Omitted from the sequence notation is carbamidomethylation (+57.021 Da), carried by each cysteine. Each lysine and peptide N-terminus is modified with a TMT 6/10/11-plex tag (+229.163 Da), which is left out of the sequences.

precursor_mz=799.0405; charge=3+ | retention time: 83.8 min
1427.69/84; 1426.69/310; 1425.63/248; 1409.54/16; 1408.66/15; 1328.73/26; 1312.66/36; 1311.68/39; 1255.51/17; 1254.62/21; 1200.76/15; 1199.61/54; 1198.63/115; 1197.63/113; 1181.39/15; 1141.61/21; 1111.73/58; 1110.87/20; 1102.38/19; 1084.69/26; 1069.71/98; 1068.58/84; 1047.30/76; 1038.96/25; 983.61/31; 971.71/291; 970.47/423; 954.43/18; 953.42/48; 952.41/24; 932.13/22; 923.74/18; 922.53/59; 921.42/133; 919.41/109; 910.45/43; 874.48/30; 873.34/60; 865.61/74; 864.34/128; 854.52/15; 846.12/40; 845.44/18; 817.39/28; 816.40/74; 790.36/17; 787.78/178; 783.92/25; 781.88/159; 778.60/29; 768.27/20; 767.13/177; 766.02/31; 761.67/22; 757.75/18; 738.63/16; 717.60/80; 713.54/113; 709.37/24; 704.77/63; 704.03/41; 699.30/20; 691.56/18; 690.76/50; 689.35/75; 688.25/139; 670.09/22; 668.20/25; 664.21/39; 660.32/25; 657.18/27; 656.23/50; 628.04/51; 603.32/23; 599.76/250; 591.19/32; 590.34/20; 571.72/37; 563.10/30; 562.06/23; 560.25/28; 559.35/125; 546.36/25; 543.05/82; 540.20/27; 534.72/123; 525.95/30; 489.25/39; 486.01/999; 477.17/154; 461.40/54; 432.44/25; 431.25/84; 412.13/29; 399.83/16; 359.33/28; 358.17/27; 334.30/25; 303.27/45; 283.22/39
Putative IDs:
1) MQGGGGFGFEGGNPGQEQQQR [99%]
Formula: C97[13C]4H152N31[15N]O34S
Monoisotopic mass: 2394.0974 Da
Explained intensity: 53%
Bonds covered: 17 of 20
From protein: DnaJ shv (PAPYR_5254, A0ABQ8UJH6)
Organism: Paratrimastix pyriformis
Observed mass: 2394.100 Da
Fragment assignments: 303.27: y(2), 431.25: y(3), 559.35: y(4), 688.25: y(5), 816.40: y(6), 873.34: y(7), 970.47: y(8), 486.01: y(8)(2+), 543.05: y(9)(2+), 1141.61: y(10), 1198.63: y(11), 489.25: b(2), 546.36: b(3), 603.32: b(4), 660.32: b(5), 864.34: b(7), 921.42: b(8), 1068.58: b(9), 1197.63: b(10), 1254.62: b(11), 1311.68: b(12), 1425.63: b(13), 713.54: b(13)(2+), 919.41: b(17)(2+), 953.42: y(8)-NH3, 599.76: y(11)(2+) or b(10)(2+), 432.44: y(3) M+1, 560.25: y(4) M+1, 817.39: y(6) M+1, 874.48: y(7) M+1, 922.53: b(8) M+1, 954.43: y(8)-NH3 M+1, 1199.61: y(11) M+1, 1255.51: b(11) M+1, 1312.66: b(12) M+1

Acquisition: Taxon: Paratrimastix pyriformis. Sample details: material: cells; tmt channels: differential centrifugation subcellular fractions (LOPIT). Digestion enzyme: trypsin. Peptides were fragmented with CID and the spectra were recorded on Orbitrap Fusion. The fragment scans are low resolution (about ±0.5 m/z).